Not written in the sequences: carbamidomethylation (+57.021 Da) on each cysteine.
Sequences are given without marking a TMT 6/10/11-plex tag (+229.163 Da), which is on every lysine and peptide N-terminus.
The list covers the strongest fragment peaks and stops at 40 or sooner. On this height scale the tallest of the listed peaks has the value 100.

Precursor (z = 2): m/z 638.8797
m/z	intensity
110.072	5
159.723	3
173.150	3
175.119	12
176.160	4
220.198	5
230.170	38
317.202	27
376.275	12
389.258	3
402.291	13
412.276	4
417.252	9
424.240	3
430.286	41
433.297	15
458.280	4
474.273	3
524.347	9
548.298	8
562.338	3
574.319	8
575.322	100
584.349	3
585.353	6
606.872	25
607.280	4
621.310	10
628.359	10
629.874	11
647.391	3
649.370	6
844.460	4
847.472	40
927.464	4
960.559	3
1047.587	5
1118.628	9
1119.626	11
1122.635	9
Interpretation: SLPTSEGK
P(correct): 0.99
Molecular formula: C50[13C]8H99N11[15N]2O18; Calculated monoisotopic mass: 1275.7440 Da; Backbone bonds with an ion: 6 of 7; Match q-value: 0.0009; Measured neutral mass: 1275.745 Da; Order taken from the database: P3-T4
Annotated peaks:
230.170: tag ion
317.202: b1
376.275: y1
402.291: a2
412.276: b2-18
424.240: y6^2
430.286: b2
433.297: y2
562.338: y3
629.874: parent-18^2
649.370: y4
844.460: b6
847.472: y6
960.559: y7

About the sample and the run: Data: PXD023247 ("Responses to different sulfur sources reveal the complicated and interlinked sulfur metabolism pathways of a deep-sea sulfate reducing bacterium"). Material from Oceanidesulfovibrio marinus was analysed. Recorded for this sample: run type: fraction series; strain: CS1; material: cells. Peptides were produced with trypsin as the protease. MS2 spectra: HCD, acquired on Q Exactive Plus.